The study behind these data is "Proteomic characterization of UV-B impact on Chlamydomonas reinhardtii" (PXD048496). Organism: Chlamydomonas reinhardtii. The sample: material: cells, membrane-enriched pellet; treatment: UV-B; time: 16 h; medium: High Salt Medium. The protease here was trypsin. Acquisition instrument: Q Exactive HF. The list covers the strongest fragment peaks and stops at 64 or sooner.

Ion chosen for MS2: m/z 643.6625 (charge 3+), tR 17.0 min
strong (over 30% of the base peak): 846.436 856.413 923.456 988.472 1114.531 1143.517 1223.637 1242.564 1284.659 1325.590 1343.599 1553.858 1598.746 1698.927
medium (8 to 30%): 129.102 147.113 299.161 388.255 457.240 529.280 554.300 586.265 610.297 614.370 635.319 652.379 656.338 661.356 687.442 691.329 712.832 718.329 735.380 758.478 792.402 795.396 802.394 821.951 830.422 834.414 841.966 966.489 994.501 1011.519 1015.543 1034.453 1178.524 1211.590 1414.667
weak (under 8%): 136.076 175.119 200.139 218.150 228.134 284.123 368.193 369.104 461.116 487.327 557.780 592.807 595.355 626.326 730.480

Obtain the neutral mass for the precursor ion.
Applying (m/z − 1.00728) × 3 yields 1927.966 Da.

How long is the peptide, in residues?
19 residues.

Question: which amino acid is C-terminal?
It is lysine (K).

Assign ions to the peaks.
147.113 is y1 +K; 218.150 is y2 +A; 388.255 is y4 +GL; 487.327 is y5 +V; 687.442 is y7 +TV; 758.478 is y8 +A; 1698.927 is y17; 1034.453 is b10; 586.265 is b11++ +H; 1242.564 is b12 +A; 1343.599 is b13 +T; 1598.746 is b16 +VVG; 856.413 is b17++ +L; 129.102 is y1-H2O; 200.139 is y2-H2O; 1325.590 is b13-H2O; 712.832 is b14-H2O++; 136.076 is immonium Y

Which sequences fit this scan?
DDGSSVRPYGHATVVGLAK
Estimated probability: 90%

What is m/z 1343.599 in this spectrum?
Peak m/z 1343.599 -> b13: the first 13 residues (DDGSSVRPYGHAT), charge 1+.

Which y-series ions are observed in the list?
y1, y2, y4, y5, y7, y8 and y17.